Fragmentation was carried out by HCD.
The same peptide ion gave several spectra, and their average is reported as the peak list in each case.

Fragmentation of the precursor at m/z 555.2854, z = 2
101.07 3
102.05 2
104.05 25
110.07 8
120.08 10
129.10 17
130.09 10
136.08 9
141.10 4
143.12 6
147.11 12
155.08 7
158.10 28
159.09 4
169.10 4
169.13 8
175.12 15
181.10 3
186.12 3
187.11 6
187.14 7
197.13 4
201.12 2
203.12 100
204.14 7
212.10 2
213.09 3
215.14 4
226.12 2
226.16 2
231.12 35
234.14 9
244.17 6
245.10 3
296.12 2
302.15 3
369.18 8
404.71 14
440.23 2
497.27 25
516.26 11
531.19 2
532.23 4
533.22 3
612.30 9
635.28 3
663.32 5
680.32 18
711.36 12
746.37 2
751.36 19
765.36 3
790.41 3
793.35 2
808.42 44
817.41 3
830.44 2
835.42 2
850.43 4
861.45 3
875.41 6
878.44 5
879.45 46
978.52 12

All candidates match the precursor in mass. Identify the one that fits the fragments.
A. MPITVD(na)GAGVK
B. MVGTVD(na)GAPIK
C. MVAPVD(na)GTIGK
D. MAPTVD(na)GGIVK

Selected: C, MVAPVD(na)GTIGK. b and y ions that find a matching peak: 2 for A, 5 for B, 13 for C and 2 for D.

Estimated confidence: very strong, 99%
Fragment matches:
203.12 a2
879.45 y9
808.42 y8
231.12 b2
104.05 imm(M)
129.10 y1-H2O
404.71 y8²⁺
147.11 y1
978.52 y10
711.36 y7
130.09 y1-NH3
612.30 y6
169.13 int(PV-CO)
187.14 int(TI-CO)
204.14 y2
187.11 y2-NH3
215.14 int(TI)
169.10 int(AP)
197.13 int(PV)
141.10 int(AP-CO)
302.15 b3
765.36 a8
861.45 y9-H2O
635.28 b6
790.41 y8-H2O
186.12 y2-H2O
440.23 y9²⁺
793.35 b8